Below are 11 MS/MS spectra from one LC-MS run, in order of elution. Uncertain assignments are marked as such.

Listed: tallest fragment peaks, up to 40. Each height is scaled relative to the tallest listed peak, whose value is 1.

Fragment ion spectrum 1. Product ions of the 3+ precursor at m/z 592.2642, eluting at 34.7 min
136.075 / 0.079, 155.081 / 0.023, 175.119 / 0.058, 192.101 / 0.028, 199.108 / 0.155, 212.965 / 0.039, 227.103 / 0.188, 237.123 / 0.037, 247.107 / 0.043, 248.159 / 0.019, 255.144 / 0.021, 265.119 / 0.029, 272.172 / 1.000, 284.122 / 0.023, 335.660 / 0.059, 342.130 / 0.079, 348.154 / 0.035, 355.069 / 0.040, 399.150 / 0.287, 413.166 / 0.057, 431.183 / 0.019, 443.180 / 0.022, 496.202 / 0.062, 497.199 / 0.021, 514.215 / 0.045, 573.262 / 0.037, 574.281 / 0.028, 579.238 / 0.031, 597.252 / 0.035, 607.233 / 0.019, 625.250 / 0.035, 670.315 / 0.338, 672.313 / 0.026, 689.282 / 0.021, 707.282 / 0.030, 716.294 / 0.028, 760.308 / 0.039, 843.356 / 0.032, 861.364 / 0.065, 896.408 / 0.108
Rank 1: YTTPEDATPEPGEDPR
P(correct): 90%
PTMs: none | Calculated monoisotopic mass: 1773.7693 Da | Share of listed intensity explained: 88%
Fragment assignments: y1 = 175.119 | y2 = 272.172 | y5 = 573.262 | y6 = 670.315 | y6²⁺ = 335.660 | y8 = 896.408 | b2 = 265.119 | b6 = 707.282 | y2-NH3 = 255.144 | b2-H2O = 247.107 | b3-H2O = 348.154 | b6-H2O = 689.282 | b7-H2O = 760.308 | b8-H2O = 861.364 | a2 = 237.123 | internal PG = 155.081 | internal TP = 199.108 | internal PE = 227.103 | internal EPG = 284.122 | internal PED = 342.130 | internal PGED = 399.150 | internal PEDA = 413.166 | internal PGEDP = 496.202 | internal PEDAT = 514.215 | internal PEPGED = 625.250 | Y immonium = 136.075

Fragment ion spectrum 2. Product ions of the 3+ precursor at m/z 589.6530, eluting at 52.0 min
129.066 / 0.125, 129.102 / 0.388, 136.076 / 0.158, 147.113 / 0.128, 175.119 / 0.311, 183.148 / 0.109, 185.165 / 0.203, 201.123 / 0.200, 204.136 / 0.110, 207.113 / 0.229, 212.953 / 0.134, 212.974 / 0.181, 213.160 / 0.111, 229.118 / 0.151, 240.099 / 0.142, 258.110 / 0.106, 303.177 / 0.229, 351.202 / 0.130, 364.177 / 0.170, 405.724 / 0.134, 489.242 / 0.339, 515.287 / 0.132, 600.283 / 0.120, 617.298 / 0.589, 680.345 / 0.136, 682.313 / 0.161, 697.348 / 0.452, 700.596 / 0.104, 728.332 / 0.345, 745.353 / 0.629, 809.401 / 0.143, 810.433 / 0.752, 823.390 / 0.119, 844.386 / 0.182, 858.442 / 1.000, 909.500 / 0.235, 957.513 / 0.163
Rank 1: DLKPENIVLQQGEQR
P(correct): 99%
PTMs: none | Calculated monoisotopic mass: 1765.9323 Da | Share of listed intensity explained: 71%
Fragment assignments: y1 = 175.119 | y2 = 303.177 | y4 = 489.242 | y5 = 617.298 | y6 = 745.353 | y7 = 858.442 | y8 = 957.513 | b2 = 229.118 | b6 = 697.348 | b7 = 810.433 | b7²⁺ = 405.724 | b8 = 909.500 | y5-NH3 = 600.283 | y6-NH3 = 728.332 | y6-H2O²⁺ = 364.177 | a2 = 201.123 | internal IV-CO = 185.165 | internal IV = 213.160 | internal EQ-H2O = 240.099 | internal EQ = 258.110

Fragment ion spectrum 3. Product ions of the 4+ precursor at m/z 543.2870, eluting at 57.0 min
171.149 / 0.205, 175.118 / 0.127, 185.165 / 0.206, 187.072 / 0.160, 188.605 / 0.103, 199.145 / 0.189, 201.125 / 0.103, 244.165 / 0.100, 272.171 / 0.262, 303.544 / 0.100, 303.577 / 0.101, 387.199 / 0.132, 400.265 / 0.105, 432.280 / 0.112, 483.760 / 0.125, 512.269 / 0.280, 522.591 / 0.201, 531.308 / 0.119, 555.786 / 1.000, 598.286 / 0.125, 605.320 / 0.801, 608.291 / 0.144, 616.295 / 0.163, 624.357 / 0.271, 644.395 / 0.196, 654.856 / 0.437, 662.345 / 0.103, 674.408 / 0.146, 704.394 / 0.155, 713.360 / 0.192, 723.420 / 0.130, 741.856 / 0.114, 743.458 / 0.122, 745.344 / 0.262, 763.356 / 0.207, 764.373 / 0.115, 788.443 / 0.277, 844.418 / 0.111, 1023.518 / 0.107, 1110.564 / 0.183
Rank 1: QGTLSEFVVVSGNEVSHKPR
P(correct): 99%
PTMs: none | Calculated monoisotopic mass: 2169.1178 Da | Share of listed intensity explained: 67%
Fragment assignments: y1 = 175.118 | y2 = 272.171 | y3 = 400.265 | y5 = 624.357 | y6 = 723.420 | y8²⁺ = 483.760 | y9 = 1023.518 | y9²⁺ = 512.269 | y10 = 1110.564 | y10²⁺ = 555.786 | y11²⁺ = 605.320 | y12²⁺ = 654.856 | y13²⁺ = 704.394 | y18³⁺ = 662.345 | b6 = 616.295 | b7 = 763.356 | b6-H2O = 598.286 | b7-H2O = 745.344 | b8-H2O = 844.418 | internal VV-CO = 171.149 | internal VV = 199.145 | internal LS = 201.125

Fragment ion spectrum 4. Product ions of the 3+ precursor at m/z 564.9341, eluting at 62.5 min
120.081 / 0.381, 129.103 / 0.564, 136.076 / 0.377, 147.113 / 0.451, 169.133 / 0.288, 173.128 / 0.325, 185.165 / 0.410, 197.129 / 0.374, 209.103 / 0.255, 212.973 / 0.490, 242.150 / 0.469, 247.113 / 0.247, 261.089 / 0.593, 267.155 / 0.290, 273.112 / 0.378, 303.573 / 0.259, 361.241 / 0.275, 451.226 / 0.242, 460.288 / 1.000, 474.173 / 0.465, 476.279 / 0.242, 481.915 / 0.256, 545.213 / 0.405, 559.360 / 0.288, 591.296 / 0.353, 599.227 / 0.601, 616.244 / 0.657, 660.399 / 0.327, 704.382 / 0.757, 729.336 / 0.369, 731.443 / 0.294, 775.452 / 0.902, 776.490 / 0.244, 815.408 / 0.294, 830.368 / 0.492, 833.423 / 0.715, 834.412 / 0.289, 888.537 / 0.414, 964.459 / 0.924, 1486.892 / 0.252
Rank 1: C(+71.04)GNQAAIMELDDTLK
P(correct): 99%
PTMs: propionamide on C1 | Calculated monoisotopic mass: 1691.7859 Da | Share of listed intensity explained: 41%
Fragment assignments: y1 = 147.113 | y3 = 361.241 | y4 = 476.279 | y5 = 591.296 | y6 = 704.382 | y7 = 833.423 | y8 = 964.459 | b4 = 474.173 | b5 = 545.213 | b6 = 616.244 | b7 = 729.336 | y1-H2O = 129.103 | y7-H2O = 815.408 | b6-NH3 = 599.227
Looks chimeric with: YSHEEIAMATVTALR (3+), giving y4 = 460.288 | y6 = 660.399 | y7 = 731.443 | b7 = 830.368

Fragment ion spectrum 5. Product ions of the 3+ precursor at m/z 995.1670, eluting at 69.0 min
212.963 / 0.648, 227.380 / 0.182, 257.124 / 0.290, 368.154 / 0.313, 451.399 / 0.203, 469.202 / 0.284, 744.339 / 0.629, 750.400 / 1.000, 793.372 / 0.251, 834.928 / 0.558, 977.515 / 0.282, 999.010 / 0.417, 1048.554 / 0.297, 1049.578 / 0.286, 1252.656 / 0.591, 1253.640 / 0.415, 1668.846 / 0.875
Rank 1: QQQTQFINPETPGYVGFANLPNQVHR
P(correct): 60%
Fragment assignments: y6 = 750.400 | y8 = 977.515 | y9 = 1048.554 | y11 = 1252.656 | y15 = 1668.846 | y15²⁺ = 834.928 | b2 = 257.124 | b3-NH3 = 368.154 | b4-NH3 = 469.202 | b6-NH3 = 744.339

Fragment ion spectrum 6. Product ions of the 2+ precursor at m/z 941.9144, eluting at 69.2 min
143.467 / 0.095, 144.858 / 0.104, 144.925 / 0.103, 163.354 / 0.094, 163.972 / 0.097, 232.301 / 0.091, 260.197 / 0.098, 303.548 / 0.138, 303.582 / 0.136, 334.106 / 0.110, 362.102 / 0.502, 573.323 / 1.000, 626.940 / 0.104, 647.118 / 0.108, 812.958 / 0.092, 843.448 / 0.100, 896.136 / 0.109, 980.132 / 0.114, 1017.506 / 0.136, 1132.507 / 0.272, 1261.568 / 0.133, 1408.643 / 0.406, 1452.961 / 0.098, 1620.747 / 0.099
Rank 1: DDMIFEDC(+71.04)GNVPSELK
P(correct): 90%
PTMs: propionamide on C8 | Calculated monoisotopic mass: 1881.8125 Da | Share of listed intensity explained: 57%
Fragment assignments: y2 = 260.197 | y5 = 573.323 | y8 = 843.448 | y9 = 1017.506 | y11 = 1261.568 | y12 = 1408.643 | b3 = 362.102 | a3 = 334.106

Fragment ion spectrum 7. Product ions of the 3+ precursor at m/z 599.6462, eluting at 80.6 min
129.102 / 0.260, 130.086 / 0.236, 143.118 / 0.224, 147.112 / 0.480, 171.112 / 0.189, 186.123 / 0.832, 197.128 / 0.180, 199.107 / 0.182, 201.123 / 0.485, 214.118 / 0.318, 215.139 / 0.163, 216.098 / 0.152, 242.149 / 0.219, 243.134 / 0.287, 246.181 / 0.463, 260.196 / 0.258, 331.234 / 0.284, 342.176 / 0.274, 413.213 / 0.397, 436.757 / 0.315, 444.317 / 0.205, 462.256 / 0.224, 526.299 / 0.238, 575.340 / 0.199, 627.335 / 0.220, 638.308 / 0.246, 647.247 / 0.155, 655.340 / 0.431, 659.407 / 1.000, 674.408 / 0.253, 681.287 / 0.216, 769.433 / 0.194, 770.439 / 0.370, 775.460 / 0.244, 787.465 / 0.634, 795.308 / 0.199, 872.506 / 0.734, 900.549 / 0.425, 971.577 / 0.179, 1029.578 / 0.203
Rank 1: NQAGYFMLPTVITDVK
P(correct): 99%
PTMs: none | Calculated monoisotopic mass: 1795.9179 Da | Share of listed intensity explained: 30%
Fragment assignments: y1 = 147.112 | y2 = 246.181 | y4 = 462.256 | y5 = 575.340 | y6 = 674.408 | y7 = 775.460 | y8 = 872.506 | y8²⁺ = 436.757 | y1-H2O = 129.102 | y1-NH3 = 130.086 | b7-NH3 = 795.308 | internal PTVITD = 627.335
Looks chimeric with: NVQALEIELQSQLALK (3+), giving b2 = 214.118 | y2 = 260.196 | y3 = 331.234 | b3 = 342.176 | b4 = 413.213 | y4 = 444.317 | b5 = 526.299 | b6 = 655.340 | y6 = 659.407 | y7 = 787.465 | y8 = 900.549

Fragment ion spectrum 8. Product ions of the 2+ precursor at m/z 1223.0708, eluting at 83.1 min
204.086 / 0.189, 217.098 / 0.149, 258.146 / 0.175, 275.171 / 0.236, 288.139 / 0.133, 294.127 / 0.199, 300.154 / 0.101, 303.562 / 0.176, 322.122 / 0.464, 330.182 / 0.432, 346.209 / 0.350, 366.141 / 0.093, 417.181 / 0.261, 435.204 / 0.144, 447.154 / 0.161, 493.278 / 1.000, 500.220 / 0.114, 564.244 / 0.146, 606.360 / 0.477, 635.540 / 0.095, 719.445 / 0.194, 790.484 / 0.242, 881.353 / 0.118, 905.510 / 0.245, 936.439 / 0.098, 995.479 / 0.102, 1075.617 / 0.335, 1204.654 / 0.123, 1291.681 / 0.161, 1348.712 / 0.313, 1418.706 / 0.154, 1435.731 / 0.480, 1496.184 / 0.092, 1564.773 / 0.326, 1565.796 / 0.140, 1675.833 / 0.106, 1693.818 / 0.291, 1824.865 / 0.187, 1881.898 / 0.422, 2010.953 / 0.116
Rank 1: FC(+71.04)LEGMEESGSEGLDALIFAQK
P(correct): 99%
PTMs: propionamide on C2 | Calculated monoisotopic mass: 2444.1240 Da | Share of listed intensity explained: 82%
Fragment assignments: y2 = 275.171 | y3 = 346.209 | y4 = 493.278 | y5 = 606.360 | y6 = 719.445 | y7 = 790.484 | y8 = 905.510 | y10 = 1075.617 | y11 = 1204.654 | y12 = 1291.681 | y13 = 1348.712 | y14 = 1435.731 | y15 = 1564.773 | y16 = 1693.818 | y17 = 1824.865 | y18 = 1881.898 | y19 = 2010.953 | b2 = 322.122 | b3 = 435.204 | b4 = 564.244 | b7 = 881.353 | y2-NH3 = 258.146 | y14-NH3 = 1418.706 | y16-H2O = 1675.833 | a2 = 294.127 | internal C(+71.04)L = 288.139 | internal LEG = 300.154 | internal C(+71.04)LE = 417.181 | internal EGME = 447.154

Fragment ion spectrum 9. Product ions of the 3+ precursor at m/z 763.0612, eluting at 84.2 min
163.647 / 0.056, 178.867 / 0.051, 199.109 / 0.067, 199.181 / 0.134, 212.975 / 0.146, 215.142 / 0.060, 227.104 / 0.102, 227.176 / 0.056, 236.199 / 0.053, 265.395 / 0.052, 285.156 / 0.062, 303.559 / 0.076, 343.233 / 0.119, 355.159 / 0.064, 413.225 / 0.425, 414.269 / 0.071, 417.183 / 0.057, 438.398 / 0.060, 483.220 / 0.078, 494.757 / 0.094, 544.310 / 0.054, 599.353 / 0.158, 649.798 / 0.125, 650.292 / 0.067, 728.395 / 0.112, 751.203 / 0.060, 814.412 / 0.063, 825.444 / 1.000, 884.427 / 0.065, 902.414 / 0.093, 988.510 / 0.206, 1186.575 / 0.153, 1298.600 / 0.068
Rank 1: DGTVLC(+71.04)ELINGLYPEGQAPVK
P(correct): 90%
PTMs: propionamide on C6 | Calculated monoisotopic mass: 2286.1566 Da | Share of listed intensity explained: 71%
Fragment assignments: y3 = 343.233 | y4 = 414.269 | y6 = 599.353 | y7 = 728.395 | y8 = 825.444 | y8²⁺ = 413.225 | y9 = 988.510 | y9²⁺ = 494.757 | b11 = 1186.575 | b4-H2O = 355.159 | internal PE-CO = 199.109 | internal LI-CO = 199.181 | internal PE = 227.104 | internal LI = 227.176 | internal ING = 285.156 | internal PEGQA = 483.220

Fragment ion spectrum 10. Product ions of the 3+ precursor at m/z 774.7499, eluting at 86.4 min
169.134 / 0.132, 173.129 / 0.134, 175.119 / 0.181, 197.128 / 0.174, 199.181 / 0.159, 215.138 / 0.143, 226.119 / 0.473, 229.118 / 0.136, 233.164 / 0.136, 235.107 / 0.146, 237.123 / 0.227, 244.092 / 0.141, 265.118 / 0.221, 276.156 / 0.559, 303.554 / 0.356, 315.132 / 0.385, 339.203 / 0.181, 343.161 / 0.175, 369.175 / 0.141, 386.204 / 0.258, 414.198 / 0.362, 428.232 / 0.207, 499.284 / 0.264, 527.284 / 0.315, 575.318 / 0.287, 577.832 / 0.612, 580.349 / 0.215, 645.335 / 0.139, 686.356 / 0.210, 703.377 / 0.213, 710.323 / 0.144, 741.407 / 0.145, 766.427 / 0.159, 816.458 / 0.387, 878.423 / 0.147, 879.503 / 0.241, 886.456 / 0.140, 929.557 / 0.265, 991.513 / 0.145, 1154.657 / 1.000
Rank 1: AGADVIITYYTPQLLQWLKE
P(correct): 99%
PTMs: none | Calculated monoisotopic mass: 2321.2307 Da | Share of listed intensity explained: 73%
Fragment assignments: y2 = 276.156 | y4 = 575.318 | y5 = 703.377 | y6 = 816.458 | y9 = 1154.657 | y9²⁺ = 577.832 | b4 = 315.132 | b5 = 414.198 | b6 = 527.284 | b8 = 741.407 | y5-NH3 = 686.356 | a5 = 386.204 | a6 = 499.284 | internal IT-H2O = 197.128 | internal IT = 215.138 | internal PQ = 226.119 | internal TY-CO = 237.123 | internal GAD = 244.092 | internal TY = 265.118 | internal PQL = 339.203 | internal GADV = 343.161 | internal LQW = 428.232 | internal PQLLQ = 580.349 | internal PQLLQW = 766.427

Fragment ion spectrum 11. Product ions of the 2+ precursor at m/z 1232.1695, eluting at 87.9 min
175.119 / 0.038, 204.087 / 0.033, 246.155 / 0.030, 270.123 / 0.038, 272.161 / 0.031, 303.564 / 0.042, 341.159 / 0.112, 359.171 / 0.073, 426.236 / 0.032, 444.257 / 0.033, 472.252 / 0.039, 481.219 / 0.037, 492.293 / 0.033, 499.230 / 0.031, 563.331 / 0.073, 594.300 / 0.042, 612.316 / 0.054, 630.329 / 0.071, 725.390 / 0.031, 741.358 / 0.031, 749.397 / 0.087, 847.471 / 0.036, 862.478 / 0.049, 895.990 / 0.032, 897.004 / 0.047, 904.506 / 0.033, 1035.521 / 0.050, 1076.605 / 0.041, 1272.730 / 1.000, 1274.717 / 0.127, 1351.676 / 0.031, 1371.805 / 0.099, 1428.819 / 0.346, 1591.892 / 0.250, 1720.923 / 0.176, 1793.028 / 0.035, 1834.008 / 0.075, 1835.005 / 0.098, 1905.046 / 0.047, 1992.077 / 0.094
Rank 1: WTAISALEYGVPVTLIGEAVFAR
P(correct): 99%
PTMs: none | Calculated monoisotopic mass: 2462.3209 Da | Share of listed intensity explained: 84%
Fragment assignments: y1 = 175.119 | y2 = 246.155 | y4 = 492.293 | y5 = 563.331 | y7 = 749.397 | y8 = 862.478 | y10 = 1076.605 | y12 = 1272.730 | y13 = 1371.805 | y14 = 1428.819 | y15 = 1591.892 | y16 = 1720.923 | y17 = 1834.008 | y18 = 1905.046 | y19 = 1992.077 | b3 = 359.171 | b4 = 472.252 | b6 = 630.329 | b9 = 1035.521 | b2-H2O = 270.123 | b3-H2O = 341.159 | b6-H2O = 612.316 | b7-H2O = 725.390 | a4 = 444.257 | internal AIS = 272.161 | y17+i = 1835.005

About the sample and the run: Organism: Bos taurus. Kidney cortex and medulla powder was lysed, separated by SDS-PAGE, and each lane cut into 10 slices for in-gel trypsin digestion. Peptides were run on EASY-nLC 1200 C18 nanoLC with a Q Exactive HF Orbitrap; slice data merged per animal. Experimental condition: strain: German Holstein; material: kidney cortex and medulla; medium: total mixed ration, 15% crude protein. The peptides come from proteins digested with trypsin. Instrument: Q Exactive HF.